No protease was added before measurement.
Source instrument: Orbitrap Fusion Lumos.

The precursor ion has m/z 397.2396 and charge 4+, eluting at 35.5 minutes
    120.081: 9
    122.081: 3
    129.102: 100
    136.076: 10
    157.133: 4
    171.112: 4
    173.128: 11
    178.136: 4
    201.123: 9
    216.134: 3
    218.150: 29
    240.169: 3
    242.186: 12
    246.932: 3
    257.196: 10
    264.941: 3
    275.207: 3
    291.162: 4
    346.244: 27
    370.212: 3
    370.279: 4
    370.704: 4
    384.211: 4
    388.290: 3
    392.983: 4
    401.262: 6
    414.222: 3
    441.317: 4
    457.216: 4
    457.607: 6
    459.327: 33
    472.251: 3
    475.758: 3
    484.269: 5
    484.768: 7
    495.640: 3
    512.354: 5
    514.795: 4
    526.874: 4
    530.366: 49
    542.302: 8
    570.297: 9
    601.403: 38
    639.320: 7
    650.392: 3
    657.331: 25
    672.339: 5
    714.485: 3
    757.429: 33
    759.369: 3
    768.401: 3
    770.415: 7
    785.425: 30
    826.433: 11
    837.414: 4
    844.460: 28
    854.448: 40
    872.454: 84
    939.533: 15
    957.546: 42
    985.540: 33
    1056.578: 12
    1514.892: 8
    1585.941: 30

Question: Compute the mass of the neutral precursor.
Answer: Result 1584.929 Da; calc: (m/z − 1.00728) × 4.

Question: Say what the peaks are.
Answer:
- y2 +KA, 218.150
- y3 +K, 346.244
- y4 +L, 459.327
- y5 +A, 530.366
- y6 +A, 601.403
- y7 +L, 714.485
- y8^2+ +S, 401.262
- y13^3+, 457.607
- b2 +SK, 216.134
- b6, 672.339
- b7 +L, 785.425
- b8 +S, 872.454
- b9 +L, 985.540
- b10 +A, 1056.578
- y2-NH3, 201.123
- y4-H2O, 441.317
- b7-NH3, 768.401
- b7-H2O^2+, 384.211
- b8-H2O, 854.448
- b9-H2O^2+, 484.269
- a7, 757.429
- a8, 844.460
- a9, 957.546
- precursor-NH3^4+, 392.983
- precursor, 1585.941
- int. GL, 171.112
- int. LK, 242.186
- int. KK, 257.196
- int. LKK, 370.279
- int. ERNG, 457.216

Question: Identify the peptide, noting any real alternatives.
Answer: SKERNGLSLAALKKA (high, 98%)

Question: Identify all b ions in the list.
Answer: b2, b6, b7, b8, b9 and b10.